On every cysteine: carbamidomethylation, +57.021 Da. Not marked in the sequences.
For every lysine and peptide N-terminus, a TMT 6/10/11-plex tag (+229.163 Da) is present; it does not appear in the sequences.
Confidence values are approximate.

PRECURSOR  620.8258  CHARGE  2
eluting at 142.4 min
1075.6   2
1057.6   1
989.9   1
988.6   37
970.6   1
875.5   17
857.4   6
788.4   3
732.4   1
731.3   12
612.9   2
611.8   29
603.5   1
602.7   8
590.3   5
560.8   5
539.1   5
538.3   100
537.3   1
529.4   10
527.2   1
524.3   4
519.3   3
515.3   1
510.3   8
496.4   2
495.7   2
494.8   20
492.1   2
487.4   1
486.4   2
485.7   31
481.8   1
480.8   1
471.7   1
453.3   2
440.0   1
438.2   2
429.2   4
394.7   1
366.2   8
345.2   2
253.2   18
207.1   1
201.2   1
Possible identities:
- ECVLGSLSF 99%
Formula: C52[13C]4H90N11[15N]O17S | Theoretical neutral mass: 1239.6372 Da | Backbone bonds with an ion: 6 of 8 | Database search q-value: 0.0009 | Specificity: one end was not made by the enzyme | Stretches of unproven order: E1-C2, V3-L4
Matched peaks:
1075.6   2 b8
1057.6   1 ?
989.9   1 ?
988.6   37 b7
970.6   1 ?
875.5   17 b6
857.4   6 b6-H2O
788.4   3 b5
732.4   1 b4+i
731.3   12 b4
612.9   2 ?
611.8   29 precursor-H2O^2
603.5   1 ?
602.7   8 ?
590.3   5 a3
560.8   5 ?
539.1   5 ?
538.3   100 ?
537.3   1 ?
529.4   10 ?
527.2   1 ?
524.3   4 ?
519.3   3 b2
515.3   1 ?
510.3   8 y5
496.4   2 ?
495.7   2 ?
494.8   20 ?
492.1   2 ?
487.4   1 ?
486.4   2 ?
485.7   31 ?
481.8   1 ?
480.8   1 ?
471.7   1 ?
453.3   2 ?
440.0   1 ?
438.2   2 ?
429.2   4 ?
394.7   1 ?
366.2   8 y3
345.2   2 ?
253.2   18 y2
207.1   1 ?
201.2   1 ?

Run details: Source organism: Paratrimastix pyriformis. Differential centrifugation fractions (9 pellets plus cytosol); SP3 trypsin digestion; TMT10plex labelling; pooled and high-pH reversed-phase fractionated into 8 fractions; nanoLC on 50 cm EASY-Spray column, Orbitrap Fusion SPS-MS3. Recorded for this sample: material: cells; tmt channels: differential centrifugation subcellular fractions (LOPIT). Proteins were digested with trypsin. Fragmentation by CID; spectra measured on Orbitrap Fusion. Fragments were measured at unit resolution, so match them within 0.5 m/z.